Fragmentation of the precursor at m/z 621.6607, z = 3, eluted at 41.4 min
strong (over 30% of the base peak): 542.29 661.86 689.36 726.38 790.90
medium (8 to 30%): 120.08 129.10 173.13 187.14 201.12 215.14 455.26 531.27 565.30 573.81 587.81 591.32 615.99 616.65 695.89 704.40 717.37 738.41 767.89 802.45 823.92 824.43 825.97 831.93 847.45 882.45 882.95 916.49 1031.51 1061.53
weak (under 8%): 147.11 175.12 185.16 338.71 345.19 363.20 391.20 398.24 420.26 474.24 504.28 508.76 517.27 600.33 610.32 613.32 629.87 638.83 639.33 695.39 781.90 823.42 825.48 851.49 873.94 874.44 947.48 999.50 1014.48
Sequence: VTKDFLQDNLFSGPGPK (firm, 99%)
Mods: none | Elemental formula: C85H131N21O26 | Calculated monoisotopic mass: 1861.9574 Da | Mass error: +1.5 ppm | Neutral mass: 1861.960 Da
What each peak is: {"120.08": "immonium F", "129.10": "y1-H2O", "147.11": "y1", "173.13": "a2", "201.12": "b2", "345.19": "y7++", "391.20": "int(KDF)", "398.24": "y4", "455.26": "y5", "474.24": "b8++", "504.28": "int(KDFL)", "531.27": "b9++", "542.29": "y6", "587.81": "b10++", "591.32": "b5", "615.99": "precursor-NH3+++", "689.36": "y7", "704.40": "b6", "781.90": "b14++", "802.45": "y8", "823.42": "y15-NH3++", "823.92": "y15-NH3++ 13C", "831.93": "y15++", "873.94": "y16-NH3++", "874.44": "y16-NH3++ 13C", "882.45": "y16++", "882.95": "y16++ 13C", "916.49": "y9", "947.48": "b8", "1014.48": "y10-NH3", "1031.51": "y10", "1061.53": "b9"}

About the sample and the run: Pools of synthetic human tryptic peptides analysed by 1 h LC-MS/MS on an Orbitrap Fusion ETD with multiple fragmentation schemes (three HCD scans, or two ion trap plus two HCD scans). Conditions of this sample: run type: standard. Method used for fragmentation: HCD. Sample: chemically synthesised peptides.